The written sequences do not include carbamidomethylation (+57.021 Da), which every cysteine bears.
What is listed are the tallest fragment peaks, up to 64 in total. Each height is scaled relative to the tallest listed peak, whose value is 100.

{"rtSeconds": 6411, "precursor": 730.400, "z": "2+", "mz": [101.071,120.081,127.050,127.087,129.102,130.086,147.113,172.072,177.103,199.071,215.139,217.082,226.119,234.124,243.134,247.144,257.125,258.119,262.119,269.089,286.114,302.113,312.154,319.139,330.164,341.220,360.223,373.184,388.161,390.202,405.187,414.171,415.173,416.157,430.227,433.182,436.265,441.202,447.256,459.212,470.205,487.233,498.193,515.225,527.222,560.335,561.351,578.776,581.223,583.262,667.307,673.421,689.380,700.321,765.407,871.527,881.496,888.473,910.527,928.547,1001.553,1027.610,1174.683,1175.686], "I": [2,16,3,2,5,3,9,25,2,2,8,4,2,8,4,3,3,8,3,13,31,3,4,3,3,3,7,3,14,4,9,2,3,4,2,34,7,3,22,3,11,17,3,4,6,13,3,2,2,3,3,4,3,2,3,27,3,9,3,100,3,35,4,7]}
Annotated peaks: y1 +K (147.11), y3 +NV (360.22), y4 +S (447.26), y5 +I (560.34), y6 +I (673.42), y8 +PT (871.53), y8^2 (436.27), y9 +G (928.55), y10 +V (1027.61), y11 +F (1174.68), b2 +NG (172.07), b3 +N (286.11), b4 +F (433.18), y1-H2O (129.10), y1-NH3 (130.09), y4-NH3 (430.23), y9-H2O (910.53), b3-NH3 (269.09), b4-H2O (415.17), b4-NH3 (416.16), b5-NH3 (515.23), a3 (258.12), a4 (405.19), int TI (215.14), int NF-CO (234.12), int FV (247.14), int NF (262.12), int GNF (319.14), Imm-F (120.08)
Possible sequences: {"NGNFVGPTIISNVK": "99%"}
Chemical formula: C65H106N18O20
Monoisotopic mass: 1458.7831 Da
Intensity explained: 73%
Protein: Methylmalonate-semialdehyde/malonate-semialdehyde dehydrogenase [acylating], mitochondrial (ALDH6A1, Q02252)
Residues: 395-408
Taxon: Homo sapiens
Measured neutral mass: 1458.785 Da
Stretches of unproven order: N1-G2, P7-T8, N12-V13

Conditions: The sample was sourced from Homo sapiens. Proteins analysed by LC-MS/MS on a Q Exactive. Sample conditions: method: Q Exactive, LC-MS/MS. Fragmented using HCD.